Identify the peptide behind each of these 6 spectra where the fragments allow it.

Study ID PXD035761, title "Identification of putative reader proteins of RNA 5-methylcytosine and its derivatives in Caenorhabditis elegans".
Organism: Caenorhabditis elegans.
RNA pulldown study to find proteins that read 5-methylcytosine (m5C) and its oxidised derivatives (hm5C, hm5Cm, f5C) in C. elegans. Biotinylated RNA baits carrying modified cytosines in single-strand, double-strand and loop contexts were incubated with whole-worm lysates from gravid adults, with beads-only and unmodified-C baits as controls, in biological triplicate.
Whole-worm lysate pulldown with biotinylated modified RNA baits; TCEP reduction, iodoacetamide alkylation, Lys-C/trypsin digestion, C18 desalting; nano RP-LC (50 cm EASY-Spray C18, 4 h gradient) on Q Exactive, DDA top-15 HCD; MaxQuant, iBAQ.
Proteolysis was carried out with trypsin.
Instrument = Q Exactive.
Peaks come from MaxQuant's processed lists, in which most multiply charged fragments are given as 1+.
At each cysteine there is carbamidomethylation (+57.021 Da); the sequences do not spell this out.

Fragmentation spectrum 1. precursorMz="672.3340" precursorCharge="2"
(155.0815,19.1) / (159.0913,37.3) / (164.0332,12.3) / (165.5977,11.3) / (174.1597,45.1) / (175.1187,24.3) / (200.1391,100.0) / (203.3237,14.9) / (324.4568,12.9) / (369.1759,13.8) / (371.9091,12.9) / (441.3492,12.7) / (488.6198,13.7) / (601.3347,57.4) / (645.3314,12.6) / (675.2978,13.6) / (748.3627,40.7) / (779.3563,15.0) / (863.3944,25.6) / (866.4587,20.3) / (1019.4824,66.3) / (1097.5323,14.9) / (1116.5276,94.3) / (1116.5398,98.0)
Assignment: NIPGVDVMN[Deamidated]VER (moderate)
Labelled peaks:
(155.0815,19.1) "int. PG" / (159.0913,37.3) "n/a" / (164.0332,12.3) "n/a" / (165.5977,11.3) "n/a" / (174.1597,45.1) "n/a" / (175.1187,24.3) "y1" / (200.1391,100.0) "a2" / (203.3237,14.9) "n/a" / (324.4568,12.9) "n/a" / (369.1759,13.8) "int. PGVD" / (371.9091,12.9) "n/a" / (441.3492,12.7) "n/a" / (488.6198,13.7) "n/a" / (601.3347,57.4) "n/a" / (645.3314,12.6) "n/a" / (675.2978,13.6) "n/a" / (748.3627,40.7) "y6" / (779.3563,15.0) "n/a" / (863.3944,25.6) "y7" / (866.4587,20.3) "n/a" / (1019.4824,66.3) "y9" / (1097.5323,14.9) "n/a" / (1116.5276,94.3) "n/a" / (1116.5398,98.0) "y10"

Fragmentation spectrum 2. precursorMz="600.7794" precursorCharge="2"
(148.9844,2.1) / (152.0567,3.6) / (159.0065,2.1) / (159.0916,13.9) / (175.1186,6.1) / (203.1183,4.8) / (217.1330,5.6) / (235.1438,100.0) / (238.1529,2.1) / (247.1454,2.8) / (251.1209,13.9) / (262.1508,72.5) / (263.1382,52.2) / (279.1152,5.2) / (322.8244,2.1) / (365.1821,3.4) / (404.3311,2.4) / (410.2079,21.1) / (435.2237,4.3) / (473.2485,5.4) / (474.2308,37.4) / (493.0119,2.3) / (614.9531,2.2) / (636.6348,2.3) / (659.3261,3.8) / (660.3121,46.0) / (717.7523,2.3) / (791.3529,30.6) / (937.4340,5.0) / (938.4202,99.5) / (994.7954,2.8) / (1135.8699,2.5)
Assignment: YVFMWPN[Deamidated]SR (strong)
Mass error: +0.7 ppm | Bonds covered: 6 of 8 | Stretches of unproven order: Y1-V2, P6-N7
Labelled peaks:
(148.9844,2.1) "n/a" / (152.0567,3.6) "n/a" / (159.0065,2.1) "n/a" / (159.0916,13.9) "immonium W" / (175.1186,6.1) "y1" / (203.1183,4.8) "n/a" / (217.1330,5.6) "n/a" / (235.1438,100.0) "a2" / (238.1529,2.1) "n/a" / (247.1454,2.8) "int. VF" / (251.1209,13.9) "int. FM-CO" / (262.1508,72.5) "y2" / (263.1382,52.2) "b2" / (279.1152,5.2) "int. FM" / (322.8244,2.1) "n/a" / (365.1821,3.4) "n/a" / (404.3311,2.4) "n/a" / (410.2079,21.1) "b3" / (435.2237,4.3) "n/a" / (473.2485,5.4) "n/a" / (474.2308,37.4) "y4" / (493.0119,2.3) "n/a" / (614.9531,2.2) "n/a" / (636.6348,2.3) "n/a" / (659.3261,3.8) "n/a" / (660.3121,46.0) "y5" / (717.7523,2.3) "n/a" / (791.3529,30.6) "y6" / (937.4340,5.0) "n/a" / (938.4202,99.5) "y7" / (994.7954,2.8) "n/a" / (1135.8699,2.5) "n/a"

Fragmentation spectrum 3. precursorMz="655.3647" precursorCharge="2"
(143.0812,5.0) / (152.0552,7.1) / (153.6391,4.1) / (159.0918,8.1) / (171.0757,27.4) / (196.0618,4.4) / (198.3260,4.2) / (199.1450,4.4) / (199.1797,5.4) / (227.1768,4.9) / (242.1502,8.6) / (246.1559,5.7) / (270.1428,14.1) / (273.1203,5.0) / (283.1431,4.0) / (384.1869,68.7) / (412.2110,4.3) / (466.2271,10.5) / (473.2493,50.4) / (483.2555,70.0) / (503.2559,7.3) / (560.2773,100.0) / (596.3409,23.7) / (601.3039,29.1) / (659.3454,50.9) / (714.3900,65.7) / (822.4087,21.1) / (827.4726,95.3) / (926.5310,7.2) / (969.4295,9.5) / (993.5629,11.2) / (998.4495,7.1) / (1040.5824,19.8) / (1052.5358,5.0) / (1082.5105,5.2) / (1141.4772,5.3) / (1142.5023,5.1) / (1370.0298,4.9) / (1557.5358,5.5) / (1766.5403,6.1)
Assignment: [Delta:H(2)C(2)]-SGVNVLIQPSNR (strong)
Mass error: -0.1 ppm | Bonds covered: 7 of 11 | Stretches of unproven order: S1-G2, P9-R12
Labelled peaks:
(143.0812,5.0) "a2" / (152.0552,7.1) "n/a" / (153.6391,4.1) "n/a" / (159.0918,8.1) "n/a" / (171.0757,27.4) "b2" / (196.0618,4.4) "n/a" / (198.3260,4.2) "n/a" / (199.1450,4.4) "n/a" / (199.1797,5.4) "int. LI-CO" / (227.1768,4.9) "int. LI" / (242.1502,8.6) "a3" / (246.1559,5.7) "n/a" / (270.1428,14.1) "b3" / (273.1203,5.0) "n/a" / (283.1431,4.0) "n/a" / (384.1869,68.7) "b4" / (412.2110,4.3) "n/a" / (466.2271,10.5) "b5-NH3" / (473.2493,50.4) "y4" / (483.2555,70.0) "b5" / (503.2559,7.3) "n/a" / (560.2773,100.0) "n/a" / (596.3409,23.7) "b6" / (601.3039,29.1) "y5" / (659.3454,50.9) "n/a" / (714.3900,65.7) "y6" / (822.4087,21.1) "n/a" / (827.4726,95.3) "y7" / (926.5310,7.2) "y8" / (969.4295,9.5) "n/a" / (993.5629,11.2) "n/a" / (998.4495,7.1) "n/a" / (1040.5824,19.8) "y9" / (1052.5358,5.0) "n/a" / (1082.5105,5.2) "n/a" / (1141.4772,5.3) "n/a" / (1142.5023,5.1) "n/a" / (1370.0298,4.9) "n/a" / (1557.5358,5.5) "n/a" / (1766.5403,6.1) "n/a"

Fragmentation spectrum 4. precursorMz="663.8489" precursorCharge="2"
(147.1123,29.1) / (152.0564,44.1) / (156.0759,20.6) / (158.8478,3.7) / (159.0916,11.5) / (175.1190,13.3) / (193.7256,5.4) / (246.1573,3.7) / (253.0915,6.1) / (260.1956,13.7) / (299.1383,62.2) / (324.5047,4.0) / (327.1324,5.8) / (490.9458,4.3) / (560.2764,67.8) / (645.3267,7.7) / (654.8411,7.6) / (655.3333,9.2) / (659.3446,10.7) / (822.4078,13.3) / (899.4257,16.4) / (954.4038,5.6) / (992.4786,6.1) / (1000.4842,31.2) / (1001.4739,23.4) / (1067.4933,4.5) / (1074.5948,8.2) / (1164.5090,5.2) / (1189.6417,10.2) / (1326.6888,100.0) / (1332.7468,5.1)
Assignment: HN[Deamidated]GDLTVDTIIK (strong)
Mass error: +0.4 ppm | Bonds covered: 4 of 11 | Stretches of unproven order: H1-N2, G3-T9
Labelled peaks:
(147.1123,29.1) "y1" / (152.0564,44.1) "n/a" / (156.0759,20.6) "n/a" / (158.8478,3.7) "n/a" / (159.0916,11.5) "n/a" / (175.1190,13.3) "n/a" / (193.7256,5.4) "n/a" / (246.1573,3.7) "n/a" / (253.0915,6.1) "b2" / (260.1956,13.7) "y2" / (299.1383,62.2) "n/a" / (324.5047,4.0) "n/a" / (327.1324,5.8) "n/a" / (490.9458,4.3) "n/a" / (560.2764,67.8) "n/a" / (645.3267,7.7) "n/a" / (654.8411,7.6) "p-H2O++" / (655.3333,9.2) "p-NH3++" / (659.3446,10.7) "n/a" / (822.4078,13.3) "n/a" / (899.4257,16.4) "n/a" / (954.4038,5.6) "b9" / (992.4786,6.1) "n/a" / (1000.4842,31.2) "n/a" / (1001.4739,23.4) "n/a" / (1067.4933,4.5) "b10" / (1074.5948,8.2) "y10" / (1164.5090,5.2) "n/a" / (1189.6417,10.2) "n/a" / (1326.6888,100.0) "p" / (1332.7468,5.1) "n/a"

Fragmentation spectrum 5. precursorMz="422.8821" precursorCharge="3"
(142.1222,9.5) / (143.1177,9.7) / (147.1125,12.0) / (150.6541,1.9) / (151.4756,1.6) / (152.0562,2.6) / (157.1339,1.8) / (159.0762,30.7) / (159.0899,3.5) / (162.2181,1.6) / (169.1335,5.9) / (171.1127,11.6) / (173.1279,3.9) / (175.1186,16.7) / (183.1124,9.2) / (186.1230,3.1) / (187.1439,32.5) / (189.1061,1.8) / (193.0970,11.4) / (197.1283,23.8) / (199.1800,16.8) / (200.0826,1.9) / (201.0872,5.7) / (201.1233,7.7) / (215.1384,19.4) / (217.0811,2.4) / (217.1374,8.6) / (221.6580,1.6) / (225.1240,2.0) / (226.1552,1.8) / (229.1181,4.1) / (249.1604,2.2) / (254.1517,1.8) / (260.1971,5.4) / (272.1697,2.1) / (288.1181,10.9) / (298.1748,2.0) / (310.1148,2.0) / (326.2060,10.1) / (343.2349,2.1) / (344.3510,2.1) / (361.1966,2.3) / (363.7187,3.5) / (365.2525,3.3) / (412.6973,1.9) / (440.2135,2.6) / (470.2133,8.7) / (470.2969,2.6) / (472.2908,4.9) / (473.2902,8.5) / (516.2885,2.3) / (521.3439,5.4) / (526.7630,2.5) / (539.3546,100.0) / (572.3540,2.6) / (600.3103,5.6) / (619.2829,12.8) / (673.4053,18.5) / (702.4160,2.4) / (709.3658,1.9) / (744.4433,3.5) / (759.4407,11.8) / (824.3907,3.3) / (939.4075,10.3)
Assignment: LTLDN[Deamidated]GSRFDK (very strong)
Mass error: -0.6 ppm | Bonds covered: 5 of 10 | Stretches of unproven order: L1-T2, G6-D10
Labelled peaks:
(142.1222,9.5) "n/a" / (143.1177,9.7) "n/a" / (147.1125,12.0) "y1" / (150.6541,1.9) "n/a" / (151.4756,1.6) "n/a" / (152.0562,2.6) "n/a" / (157.1339,1.8) "n/a" / (159.0762,30.7) "n/a" / (159.0899,3.5) "n/a" / (162.2181,1.6) "n/a" / (169.1335,5.9) "n/a" / (171.1127,11.6) "n/a" / (173.1279,3.9) "n/a" / (175.1186,16.7) "n/a" / (183.1124,9.2) "n/a" / (186.1230,3.1) "n/a" / (187.1439,32.5) "a2" / (189.1061,1.8) "n/a" / (193.0970,11.4) "n/a" / (197.1283,23.8) "b2-H2O" / (199.1800,16.8) "n/a" / (200.0826,1.9) "n/a" / (201.0872,5.7) "n/a" / (201.1233,7.7) "n/a" / (215.1384,19.4) "b2" / (217.0811,2.4) "n/a" / (217.1374,8.6) "n/a" / (221.6580,1.6) "n/a" / (225.1240,2.0) "n/a" / (226.1552,1.8) "n/a" / (229.1181,4.1) "n/a" / (249.1604,2.2) "n/a" / (254.1517,1.8) "n/a" / (260.1971,5.4) "n/a" / (272.1697,2.1) "n/a" / (288.1181,10.9) "n/a" / (298.1748,2.0) "n/a" / (310.1148,2.0) "n/a" / (326.2060,10.1) "n/a" / (343.2349,2.1) "n/a" / (344.3510,2.1) "n/a" / (361.1966,2.3) "n/a" / (363.7187,3.5) "n/a" / (365.2525,3.3) "n/a" / (412.6973,1.9) "y7++" / (440.2135,2.6) "n/a" / (470.2133,8.7) "y8++" / (470.2969,2.6) "n/a" / (472.2908,4.9) "n/a" / (473.2902,8.5) "n/a" / (516.2885,2.3) "n/a" / (521.3439,5.4) "n/a" / (526.7630,2.5) "y9++" / (539.3546,100.0) "n/a" / (572.3540,2.6) "n/a" / (600.3103,5.6) "n/a" / (619.2829,12.8) "n/a" / (673.4053,18.5) "n/a" / (702.4160,2.4) "n/a" / (709.3658,1.9) "y6" / (744.4433,3.5) "n/a" / (759.4407,11.8) "n/a" / (824.3907,3.3) "y7" / (939.4075,10.3) "y8"

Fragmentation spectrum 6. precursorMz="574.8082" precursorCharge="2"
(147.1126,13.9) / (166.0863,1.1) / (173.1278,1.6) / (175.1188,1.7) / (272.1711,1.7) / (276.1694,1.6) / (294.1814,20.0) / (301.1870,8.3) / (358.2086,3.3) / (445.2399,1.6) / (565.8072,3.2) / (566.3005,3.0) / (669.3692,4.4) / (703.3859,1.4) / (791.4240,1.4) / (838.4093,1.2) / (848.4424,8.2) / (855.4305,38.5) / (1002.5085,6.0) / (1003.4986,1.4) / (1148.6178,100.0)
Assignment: RYVN[Deamidated]VASGPGK (weak) / KFVHIDDFK (very weak)
Different peptides fit this precursor.
Labelled peaks under the best match:
(147.1126,13.9) "y1" / (166.0863,1.1) "n/a" / (173.1278,1.6) "n/a" / (175.1188,1.7) "n/a" / (272.1711,1.7) "n/a" / (276.1694,1.6) "n/a" / (294.1814,20.0) "n/a" / (301.1870,8.3) "y3" / (358.2086,3.3) "y4" / (445.2399,1.6) "y5" / (565.8072,3.2) "p-H2O++" / (566.3005,3.0) "n/a" / (669.3692,4.4) "n/a" / (703.3859,1.4) "n/a" / (791.4240,1.4) "n/a" / (838.4093,1.2) "n/a" / (848.4424,8.2) "n/a" / (855.4305,38.5) "n/a" / (1002.5085,6.0) "b10" / (1003.4986,1.4) "n/a" / (1148.6178,100.0) "n/a"